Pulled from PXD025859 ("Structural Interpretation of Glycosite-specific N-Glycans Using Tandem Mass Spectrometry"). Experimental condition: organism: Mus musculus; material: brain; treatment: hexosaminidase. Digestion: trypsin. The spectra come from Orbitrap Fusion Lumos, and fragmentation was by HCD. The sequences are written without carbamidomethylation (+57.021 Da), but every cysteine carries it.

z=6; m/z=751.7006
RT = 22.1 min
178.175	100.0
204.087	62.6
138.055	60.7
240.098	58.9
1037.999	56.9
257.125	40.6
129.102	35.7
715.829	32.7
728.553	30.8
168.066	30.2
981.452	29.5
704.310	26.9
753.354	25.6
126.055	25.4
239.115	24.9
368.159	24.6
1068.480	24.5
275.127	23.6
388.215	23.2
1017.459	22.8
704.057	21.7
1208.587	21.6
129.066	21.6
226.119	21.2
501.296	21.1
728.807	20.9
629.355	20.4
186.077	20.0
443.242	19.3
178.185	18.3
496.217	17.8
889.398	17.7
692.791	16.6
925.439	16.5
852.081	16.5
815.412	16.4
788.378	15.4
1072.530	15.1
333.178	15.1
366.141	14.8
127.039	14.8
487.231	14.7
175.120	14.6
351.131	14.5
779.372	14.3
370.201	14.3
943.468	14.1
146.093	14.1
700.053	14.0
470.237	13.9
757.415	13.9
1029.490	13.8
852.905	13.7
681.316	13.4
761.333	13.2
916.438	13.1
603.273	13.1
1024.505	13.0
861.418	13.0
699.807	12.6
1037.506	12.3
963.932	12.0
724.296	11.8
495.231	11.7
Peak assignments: y1 at 175.120 | b2 at 275.127 | b3-H2O at 370.201 | b3 at 388.215 | b7²⁺ at 443.242 | b4 at 501.296 | b5 at 629.355 | b6 at 757.415 | y12-NH3²⁺ at 788.378 | y6 at 815.412 | y13-NH3²⁺ at 852.905 | y13²⁺ at 861.418 | y14²⁺ at 925.439 | y7 at 943.468 | y16-NH3²⁺ at 1029.490 | y16²⁺ at 1037.999 | y9 at 1208.587
Possible sequences:
1) HHLLQQQQQQQHQQQQQQQPQQQ[Deamidated]QQQHQQQQQQQR (doubtful, 10%)
2) HHLLQQQQQQQHQQQQQQQPQQQQQQ[Deamidated]HQQQQQQQR (doubtful, 10%)
3) HHLLQQQQQQQHQQQQQQQPQQQQQ[Deamidated]QHQQQQQQQR (doubtful, 10%)
4) HHLLQQQQQQQHQQQQQQQPQQQQ[Deamidated]QQHQQQQQQQR (doubtful, 10%)
These differ only in where the modification sits.